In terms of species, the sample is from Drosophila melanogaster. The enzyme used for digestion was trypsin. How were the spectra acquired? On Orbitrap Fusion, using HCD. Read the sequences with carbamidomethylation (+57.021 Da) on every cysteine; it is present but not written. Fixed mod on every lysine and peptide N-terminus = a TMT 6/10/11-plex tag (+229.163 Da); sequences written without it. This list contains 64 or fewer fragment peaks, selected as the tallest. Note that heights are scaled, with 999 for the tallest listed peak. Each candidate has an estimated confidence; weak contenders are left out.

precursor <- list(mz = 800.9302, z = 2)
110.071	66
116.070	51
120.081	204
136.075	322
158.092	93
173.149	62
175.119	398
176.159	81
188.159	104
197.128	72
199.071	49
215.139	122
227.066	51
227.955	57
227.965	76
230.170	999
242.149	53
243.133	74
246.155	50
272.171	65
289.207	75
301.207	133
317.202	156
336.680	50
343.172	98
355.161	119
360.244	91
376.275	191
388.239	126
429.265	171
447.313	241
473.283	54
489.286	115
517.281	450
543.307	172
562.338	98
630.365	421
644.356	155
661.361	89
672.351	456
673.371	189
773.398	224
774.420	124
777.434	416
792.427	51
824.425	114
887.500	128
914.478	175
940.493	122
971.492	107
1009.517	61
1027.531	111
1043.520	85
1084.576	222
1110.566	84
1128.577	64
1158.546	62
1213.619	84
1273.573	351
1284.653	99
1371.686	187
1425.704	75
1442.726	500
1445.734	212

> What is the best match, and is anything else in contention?
* SAELFYSTINAR: very high

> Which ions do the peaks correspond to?
120.081	F immonium
136.075	Y immonium
158.092	y_1-NH3
175.119	y_1
197.128	int(TI-H2O)
215.139	int(TI)
230.170	whole tag
243.133	int(EL)
246.155	y_2
289.207	a_1
317.202	b_1
343.172	y_3-NH3
360.244	a_2
388.239	b_2
473.283	y_4
489.286	a_3
517.281	b_3
630.365	b_4
661.361	y_6
777.434	b_5
824.425	y_7
940.493	b_6
971.492	y_8
1009.517	b_7-H2O
1027.531	b_7
1084.576	y_9
1110.566	b_8-H2O
1128.577	b_8
1213.619	y_10
1284.653	y_11

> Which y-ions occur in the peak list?
y1, y2, y4, y6, y7, y8, y9, y10 and y11.

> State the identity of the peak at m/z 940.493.
The peak at m/z 940.493 is the ion b_6, which here means the first 6 residues (SAELFY), charge 1+.